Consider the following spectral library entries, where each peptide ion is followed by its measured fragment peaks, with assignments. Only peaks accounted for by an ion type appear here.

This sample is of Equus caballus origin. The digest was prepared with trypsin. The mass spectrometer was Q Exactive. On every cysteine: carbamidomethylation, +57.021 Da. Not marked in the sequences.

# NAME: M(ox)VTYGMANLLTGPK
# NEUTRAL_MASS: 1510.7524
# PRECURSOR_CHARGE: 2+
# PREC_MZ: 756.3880
mass/charge    Height         Ion
============================================
127.0869       23             internal GP-CO
129.1026       37             y1-H2O
130.0863       11             y1-NH3
136.0760       100            imm Y
147.1131       18             y1
155.0818       8              internal GP
173.1288       5              internal VT-CO
183.1131       23             b2-CH4SO
186.0873       8              internal AN
187.1444       8              internal LT-CO
201.1233       13             internal VT
215.1390       8              internal LT
219.1166       100            a2
226.1553       15             y2-H2O
244.1655       15             y2
247.1114       49             b2
256.1295       11             internal TGP
284.1606       19             y3-NH3
301.1878       20             y3
330.1484       24             b3-H2O
348.1595       22             b3
402.2352       34             y4
515.3190       11             y5
813.4851       12             y8
944.5211       8              y9
1001.5455      36             y10
1164.6080      15             y11
1265.6588      27             y12
$$$$
Confidence: confident, 99%

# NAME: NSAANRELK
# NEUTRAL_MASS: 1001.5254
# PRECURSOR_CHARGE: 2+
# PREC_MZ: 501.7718
mass/charge    Height         Ion
============================================
129.1025       56             y1-H2O
130.0867       51             y1-NH3
147.1129       64             y1
174.0878       96             a2
202.0824       72             b2
260.1972       28             y2
401.2328       33             y7 2+
444.7488       40             y8 2+
659.3841       27             y5
730.4191       66             y6
743.3441       38             b7
801.4575       100            y7
$$$$
Confidence: confident, 99%

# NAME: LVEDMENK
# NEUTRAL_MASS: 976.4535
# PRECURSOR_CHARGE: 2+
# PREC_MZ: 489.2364
mass/charge    Height         Ion
============================================
102.0556       13             imm E
104.0535       12             imm M
129.1026       59             y1-H2O
130.0866       12             y1-NH3
147.1131       33             y1
185.1652       100            a2
201.1238       5              internal VE-CO
213.1600       14             b2
217.0822       3              internal ED-CO
219.0792       4              internal DM-CO
229.1187       4              internal VE
244.1295       12             y2-NH3
245.0771       17             internal ED
247.0752       5              internal DM
261.0904       8              internal ME
261.1563       35             y2
344.1456       5              internal VED
358.1066       9              internal EDM-H2O
372.1883       8              y3-H2O
376.1175       11             internal EDM
390.1994       8              y3
521.2401       15             y4
636.2664       11             y5
747.2976       6              y6-H2O
765.3100       26             y6
864.3768       7              y7
$$$$
Confidence: confident, 99%